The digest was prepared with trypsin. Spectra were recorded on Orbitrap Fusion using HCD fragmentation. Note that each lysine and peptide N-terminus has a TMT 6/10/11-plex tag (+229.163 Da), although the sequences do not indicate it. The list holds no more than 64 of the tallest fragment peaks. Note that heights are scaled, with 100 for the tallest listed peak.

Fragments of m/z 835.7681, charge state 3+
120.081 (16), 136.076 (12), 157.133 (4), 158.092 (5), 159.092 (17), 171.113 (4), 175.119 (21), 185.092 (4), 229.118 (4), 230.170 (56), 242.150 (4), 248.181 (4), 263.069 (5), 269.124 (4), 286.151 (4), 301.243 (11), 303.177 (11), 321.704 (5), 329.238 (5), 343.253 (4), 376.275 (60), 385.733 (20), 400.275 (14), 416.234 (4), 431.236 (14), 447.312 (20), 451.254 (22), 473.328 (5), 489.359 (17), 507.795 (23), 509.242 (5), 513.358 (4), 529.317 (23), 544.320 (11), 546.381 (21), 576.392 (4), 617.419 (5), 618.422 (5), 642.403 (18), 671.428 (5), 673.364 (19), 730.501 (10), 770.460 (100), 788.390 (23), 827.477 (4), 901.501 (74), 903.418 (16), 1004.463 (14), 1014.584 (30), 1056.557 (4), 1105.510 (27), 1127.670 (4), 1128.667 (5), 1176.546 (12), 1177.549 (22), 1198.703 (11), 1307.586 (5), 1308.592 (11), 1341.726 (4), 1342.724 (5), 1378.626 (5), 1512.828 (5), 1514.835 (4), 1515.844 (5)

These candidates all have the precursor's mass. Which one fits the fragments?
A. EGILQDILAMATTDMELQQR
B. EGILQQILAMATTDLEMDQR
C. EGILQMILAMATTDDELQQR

Candidate C: EGILQMILAMATTDDELQQR.

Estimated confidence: very strong, 99%
Labelled peaks: 175.119 is y1, 303.177 is y2, 431.236 is y3, 544.320 is y4, 673.364 is y5, 788.390 is y6, 903.418 is y7, 1004.463 is y8, 1105.510 is y9, 1176.546 is y10, 1307.586 is y11, 1378.626 is y12, 416.234 is b2, 529.317 is b3, 642.403 is b4, 770.460 is b5, 901.501 is b6, 1014.584 is b7, 1127.670 is b8, 1198.703 is b9, 158.092 is y1-NH3, 286.151 is y2-NH3, 171.113 is internal GI, 242.150 is internal LQ, 230.170 is whole tag, 1128.667 is b8 M+1